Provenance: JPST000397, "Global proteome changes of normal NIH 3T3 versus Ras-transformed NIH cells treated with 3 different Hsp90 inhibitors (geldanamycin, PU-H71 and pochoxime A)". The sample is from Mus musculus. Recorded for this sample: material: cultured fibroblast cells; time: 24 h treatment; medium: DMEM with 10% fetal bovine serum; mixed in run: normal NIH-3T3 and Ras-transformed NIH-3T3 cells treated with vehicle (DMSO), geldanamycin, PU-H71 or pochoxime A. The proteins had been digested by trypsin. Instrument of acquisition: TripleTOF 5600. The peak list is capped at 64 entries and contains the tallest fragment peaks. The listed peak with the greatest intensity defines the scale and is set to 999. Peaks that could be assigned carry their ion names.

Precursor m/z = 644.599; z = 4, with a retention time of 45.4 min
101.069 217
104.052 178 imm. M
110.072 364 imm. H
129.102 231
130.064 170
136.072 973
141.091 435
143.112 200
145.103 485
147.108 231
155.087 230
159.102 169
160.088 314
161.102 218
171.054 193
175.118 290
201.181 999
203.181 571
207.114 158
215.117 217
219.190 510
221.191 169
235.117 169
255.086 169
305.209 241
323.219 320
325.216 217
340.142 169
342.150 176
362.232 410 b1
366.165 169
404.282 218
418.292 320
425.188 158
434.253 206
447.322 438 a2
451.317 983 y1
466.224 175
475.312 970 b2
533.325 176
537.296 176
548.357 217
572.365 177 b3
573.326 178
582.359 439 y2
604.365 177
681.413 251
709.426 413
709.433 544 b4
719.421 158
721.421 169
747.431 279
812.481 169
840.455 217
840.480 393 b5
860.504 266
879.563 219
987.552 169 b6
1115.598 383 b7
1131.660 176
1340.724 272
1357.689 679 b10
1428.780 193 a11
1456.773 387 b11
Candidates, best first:
#1 (+304.21)-GLPHMFQQGGVFYNIMK(+304.21)	99%
Elemental formula: C105[13C]14H183N29[15N]2O28S2
Monoisotopic mass: 2574.3701 Da
Matched intensity: 34%
Protein match: Deubiquitinating protein VCPIP1 (Vcpip1, Q8CDG3)
Residues: 912-928
Species: Mus musculus
Stretches of unproven order: Q8-G10, F12-I15